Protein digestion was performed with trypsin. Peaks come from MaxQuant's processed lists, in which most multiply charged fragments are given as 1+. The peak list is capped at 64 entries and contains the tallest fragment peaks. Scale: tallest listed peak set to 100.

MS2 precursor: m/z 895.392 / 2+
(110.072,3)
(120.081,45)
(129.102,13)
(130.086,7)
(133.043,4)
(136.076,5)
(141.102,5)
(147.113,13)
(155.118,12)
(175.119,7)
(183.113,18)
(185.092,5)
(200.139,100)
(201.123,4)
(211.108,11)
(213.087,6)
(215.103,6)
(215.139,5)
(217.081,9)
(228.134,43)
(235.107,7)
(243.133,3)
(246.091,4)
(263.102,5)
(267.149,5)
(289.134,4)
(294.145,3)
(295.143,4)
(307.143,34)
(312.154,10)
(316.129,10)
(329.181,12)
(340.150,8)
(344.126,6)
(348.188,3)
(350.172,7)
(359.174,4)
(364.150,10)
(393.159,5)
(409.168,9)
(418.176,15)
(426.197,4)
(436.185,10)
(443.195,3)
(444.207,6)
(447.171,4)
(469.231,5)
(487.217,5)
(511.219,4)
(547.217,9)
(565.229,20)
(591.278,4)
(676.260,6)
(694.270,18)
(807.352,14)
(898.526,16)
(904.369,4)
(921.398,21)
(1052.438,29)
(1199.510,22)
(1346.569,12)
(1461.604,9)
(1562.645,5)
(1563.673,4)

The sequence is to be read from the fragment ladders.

Given a precursor m/z of 895.392 and a charge of 2+, the neutral mass equals 1788.769 Da.

Starting from water plus a proton (19.018), the y series reads from the C-terminus:
y1 147.113: +128.095 = K
y2 307.143: +160.030 = C(+57.02)
y3 436.185: +129.042 = E
y4 565.229: +129.044 = E
y5 694.270: +129.041 = E
y6 807.352: +113.082 = L/I
y7 921.398: +114.046 = N
y8 1052.438: +131.040 = M
y9 1199.510: +147.072 = F
y10 1346.569: +147.059 = F
y11 1461.604: +115.035 = D
y12 1562.645: +101.041 = T
Spacing between the final y ion and MH+: 227.13 = maybe A + R, or L/I + N, or Q + V; order not shown

b fragments, read from the N-terminus, starting with one proton (1.007):
b2 228.134: +227.127 = maybe A + R, or L/I + N, or Q + V; order not shown
b3 329.181: +101.047 = T
b4 444.207: +115.026 = D
b5 591.278: +147.071 = F

That gives [227.127 Da]TDFFMNLEEEC(+57.02)K; these steps do not settle the rest. L stands for leucine or isoleucine, which have the same mass.

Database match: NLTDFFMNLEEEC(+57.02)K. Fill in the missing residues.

227.127: NL, 227.127 by calculation
Whole peptide: calculated 1788.770 Da, measured 1788.769.

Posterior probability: 99%
Fragment ions:
y1 147.113
y2 307.143
y3 436.185
y4 565.229
y5 694.270
y6 807.352
y7 921.398
y8 1052.438
y9 1199.510
y10 1346.569
y11 1461.604
y12 1562.645
b2 228.134
b3 329.181
b4 444.207
b5 591.278
y1-H2O 129.102
y1-NH3 130.086
y2-H2O 289.134
y3-H2O 418.176
y4-H2O 547.217
y5-H2O 676.260
y7-NH3 904.369
b2-NH3 211.108
b3-NH3 312.154
b4-H2O 426.197
a2 200.139
int LT 215.139
int TD 217.081
int DF-CO 235.107
int LE 243.133
int MN 246.091
int DF 263.102
int FF-CO 267.149
int FF 295.143
int MNL 359.174
int TDF 364.150
int FMN 393.159
int TDFF 511.219
immonium F 120.081
immonium C(cam) 133.043